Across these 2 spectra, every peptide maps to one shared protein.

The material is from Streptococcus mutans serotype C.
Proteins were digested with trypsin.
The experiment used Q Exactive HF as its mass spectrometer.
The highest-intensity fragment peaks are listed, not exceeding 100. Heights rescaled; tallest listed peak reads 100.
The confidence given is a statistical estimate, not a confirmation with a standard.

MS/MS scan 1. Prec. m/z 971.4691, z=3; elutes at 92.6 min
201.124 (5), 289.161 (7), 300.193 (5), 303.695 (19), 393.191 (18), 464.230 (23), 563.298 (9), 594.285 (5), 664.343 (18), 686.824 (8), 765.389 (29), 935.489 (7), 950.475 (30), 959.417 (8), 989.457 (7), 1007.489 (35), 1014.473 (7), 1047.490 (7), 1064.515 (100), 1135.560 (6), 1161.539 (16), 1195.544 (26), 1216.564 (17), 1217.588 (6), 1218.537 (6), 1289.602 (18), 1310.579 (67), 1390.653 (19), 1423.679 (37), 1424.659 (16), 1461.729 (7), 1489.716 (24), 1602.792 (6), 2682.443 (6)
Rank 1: SVLNEGEREFGATVIDMGGGQTTVASMR
Est. probability: 0.98
Other possibilities: -
Marked peaks: y3 = 393.191, y4 = 464.230, y5 = 563.298, y6 = 664.343, y7 = 765.389, y9 = 950.475, y10 = 1007.489, y11 = 1064.515, y12 = 1195.544, y13 = 1310.579, y14 = 1423.679, b3 = 300.193, b9 = 1014.473, b10 = 1161.539, b12 = 1289.602, b13 = 1390.653, b14 = 1489.716, b15 = 1602.792, y11-NH3 = 1047.490, b13-H2O(2+) = 686.824, b24-NH3(2+) = 1216.564, a14 = 1461.729, int. TV = 201.124

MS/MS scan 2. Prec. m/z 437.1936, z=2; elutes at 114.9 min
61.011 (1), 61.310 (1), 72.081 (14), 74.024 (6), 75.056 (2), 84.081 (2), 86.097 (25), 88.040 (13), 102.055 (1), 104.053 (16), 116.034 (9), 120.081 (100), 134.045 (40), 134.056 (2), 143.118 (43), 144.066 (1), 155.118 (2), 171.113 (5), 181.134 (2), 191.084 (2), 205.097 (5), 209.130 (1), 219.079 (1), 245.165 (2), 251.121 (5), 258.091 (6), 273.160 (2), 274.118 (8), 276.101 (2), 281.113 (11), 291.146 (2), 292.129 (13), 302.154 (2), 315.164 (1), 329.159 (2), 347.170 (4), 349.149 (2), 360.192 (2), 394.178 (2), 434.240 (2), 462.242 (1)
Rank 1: GIFGSMFD
Est. probability: 0.95
Other possibilities: -
Marked peaks: y1 = 134.045, y2 = 281.113, b2 = 171.113, b5 = 462.242, y1-H2O = 116.034, a2 = 143.118, a5 = 434.240, int. SM-CO = 191.084, int. FG = 205.097, int. SM = 219.079, int. GSM-H2O = 258.091, int. FGS-H2O = 274.118, int. GSM = 276.101, int. FGS = 292.129, imm(L/I) = 86.097, imm(D) = 88.040, imm(M) = 104.053, imm(F) = 120.081

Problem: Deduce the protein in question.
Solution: Cell division protein FtsA (ftsA, A0AAX1JZP4).

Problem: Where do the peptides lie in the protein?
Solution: SVLNEGEREFGATVIDMGGGQTTVASMR (193-220), GIFGSMFD (446-453).

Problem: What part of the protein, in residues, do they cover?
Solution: They cover 36 of 453 residues (8%).